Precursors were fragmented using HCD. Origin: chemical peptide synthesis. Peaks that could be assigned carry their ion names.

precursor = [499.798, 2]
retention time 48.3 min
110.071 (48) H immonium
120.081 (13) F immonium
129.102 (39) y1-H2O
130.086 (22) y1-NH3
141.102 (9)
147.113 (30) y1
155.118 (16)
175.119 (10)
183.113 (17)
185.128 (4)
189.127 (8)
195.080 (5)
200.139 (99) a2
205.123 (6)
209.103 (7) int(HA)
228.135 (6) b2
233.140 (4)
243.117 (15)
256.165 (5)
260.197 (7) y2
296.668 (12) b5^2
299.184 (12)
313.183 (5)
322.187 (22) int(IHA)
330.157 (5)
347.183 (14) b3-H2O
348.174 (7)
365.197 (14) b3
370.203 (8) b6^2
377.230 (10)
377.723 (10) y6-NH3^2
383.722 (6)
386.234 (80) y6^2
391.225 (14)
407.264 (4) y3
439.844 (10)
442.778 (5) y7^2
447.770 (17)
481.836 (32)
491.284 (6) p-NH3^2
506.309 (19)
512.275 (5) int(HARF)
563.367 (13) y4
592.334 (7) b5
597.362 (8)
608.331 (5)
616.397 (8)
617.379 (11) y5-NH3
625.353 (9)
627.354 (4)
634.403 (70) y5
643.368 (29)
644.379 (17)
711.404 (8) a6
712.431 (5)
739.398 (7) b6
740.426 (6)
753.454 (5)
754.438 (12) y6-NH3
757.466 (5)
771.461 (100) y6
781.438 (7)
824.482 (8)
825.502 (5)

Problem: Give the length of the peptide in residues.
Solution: The peptide is 8 residues long.

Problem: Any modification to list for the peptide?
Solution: No modifications to list.

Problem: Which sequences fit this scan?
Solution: NIHARFLK (high, 99%)

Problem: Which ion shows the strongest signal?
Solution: The peak at m/z 771.461 is y6: the last 6 residues (HARFLK), charge 1+.

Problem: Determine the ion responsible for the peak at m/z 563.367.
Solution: Ion y4 is the peak at m/z 563.367: the last 4 residues (RFLK), charge 1+.

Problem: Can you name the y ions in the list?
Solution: y1, y2, y3, y4, y5, y6 and y7.